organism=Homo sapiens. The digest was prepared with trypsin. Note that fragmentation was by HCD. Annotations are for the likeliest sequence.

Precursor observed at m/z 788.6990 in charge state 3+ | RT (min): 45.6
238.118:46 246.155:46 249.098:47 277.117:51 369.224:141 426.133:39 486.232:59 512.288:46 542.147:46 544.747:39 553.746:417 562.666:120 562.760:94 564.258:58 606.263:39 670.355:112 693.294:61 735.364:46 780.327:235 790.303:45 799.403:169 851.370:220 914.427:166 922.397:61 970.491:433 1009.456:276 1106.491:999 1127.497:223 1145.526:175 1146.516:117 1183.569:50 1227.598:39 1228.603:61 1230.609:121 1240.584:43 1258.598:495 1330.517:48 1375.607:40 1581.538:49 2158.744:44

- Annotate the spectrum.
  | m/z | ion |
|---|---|
| 246.155 | y2 +AR |
| 606.263 | y5 +C[+57.0215]AE |
| 693.294 | y6 +S |
| 780.327 | y7 +S |
| 851.370 | y8 +A |
| 922.397 | y9 +A |
| 1106.491 | y11 +PS |
| 553.746 | y11^2+ |
| 512.288 | b4 |
| 670.355 | b6 +SA |
| 799.403 | b7 +E |
| 914.427 | b8 +N[+0.9840] |
| 486.232 | b9^2+ +G |
| 1145.526 | b11 +SS |
| 1258.598 | b12 +L |
| 544.747 | y11-H2O^2+ |
| 1375.607 | y14-H2O |
| 1127.497 | b11-H2O |
| 564.258 | b11-H2O^2+ |
| 1240.584 | b12-H2O |
| 1230.609 | a12 |

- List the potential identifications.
  RLNQSAEN[+0.9840]GSSLPSAASSC[+57.0215]AEAR (99%)

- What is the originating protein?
  ATPase family gene 2 protein homolog A (AFG2A, Q8NB90), residues 9 to 31.

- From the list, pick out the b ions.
  b4, b6, b7, b8, b9, b11 and b12.

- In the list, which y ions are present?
  y2, y5, y6, y7, y8, y9 and y11.

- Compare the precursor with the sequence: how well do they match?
  m/z calculated: 788.6997. Resulting error: -0.8 ppm.